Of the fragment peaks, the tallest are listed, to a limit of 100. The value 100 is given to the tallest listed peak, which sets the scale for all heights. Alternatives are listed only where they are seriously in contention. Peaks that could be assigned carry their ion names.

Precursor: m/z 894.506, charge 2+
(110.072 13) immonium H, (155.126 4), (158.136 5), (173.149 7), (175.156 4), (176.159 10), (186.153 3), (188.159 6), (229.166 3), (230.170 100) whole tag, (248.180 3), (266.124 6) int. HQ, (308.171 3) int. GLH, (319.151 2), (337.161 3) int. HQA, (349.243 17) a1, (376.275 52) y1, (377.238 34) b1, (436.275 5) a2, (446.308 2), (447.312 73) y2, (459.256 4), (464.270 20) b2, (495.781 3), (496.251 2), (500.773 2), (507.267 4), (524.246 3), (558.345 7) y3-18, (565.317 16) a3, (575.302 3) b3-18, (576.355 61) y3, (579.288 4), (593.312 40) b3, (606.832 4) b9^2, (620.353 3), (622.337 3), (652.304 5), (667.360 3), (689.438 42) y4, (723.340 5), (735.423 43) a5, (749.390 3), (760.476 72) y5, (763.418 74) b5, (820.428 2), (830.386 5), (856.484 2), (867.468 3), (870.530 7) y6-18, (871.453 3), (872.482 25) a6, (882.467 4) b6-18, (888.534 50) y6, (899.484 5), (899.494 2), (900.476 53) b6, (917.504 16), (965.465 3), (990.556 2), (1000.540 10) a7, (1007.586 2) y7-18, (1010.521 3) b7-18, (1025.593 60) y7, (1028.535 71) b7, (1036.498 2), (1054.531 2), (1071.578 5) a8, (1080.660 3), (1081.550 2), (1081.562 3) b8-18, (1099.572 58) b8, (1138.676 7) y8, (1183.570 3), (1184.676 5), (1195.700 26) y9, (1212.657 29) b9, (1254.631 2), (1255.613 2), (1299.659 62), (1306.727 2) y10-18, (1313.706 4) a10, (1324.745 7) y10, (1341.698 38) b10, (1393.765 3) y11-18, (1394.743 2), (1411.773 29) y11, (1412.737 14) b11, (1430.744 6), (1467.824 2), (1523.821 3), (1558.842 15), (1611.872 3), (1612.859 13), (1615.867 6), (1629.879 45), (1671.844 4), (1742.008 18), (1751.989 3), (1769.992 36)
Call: [+229.1629]-FSEGLHQAIEAK[+229.1629]
Confidence: 0.99
PTMs: a TMT 6/10/11-plex tag on the N-terminus and a TMT 6/10/11-plex tag on K12; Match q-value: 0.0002; Protein: Protein translocase subunit SecA 1 (secA1, Q99VM2); Residues: 335-346; Taxon: Staphylococcus aureus; Precursor neutral mass: 1786.997 Da

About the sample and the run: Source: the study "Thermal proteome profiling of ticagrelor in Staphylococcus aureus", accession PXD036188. The sample analysed here came from Staphylococcus aureus. Recorded for this sample: tmt mix: ticagrelor doses and temperatures (2D thermal proteome profiling). Digestion of the proteins employed trypsin. The measurements were made on Q Exactive.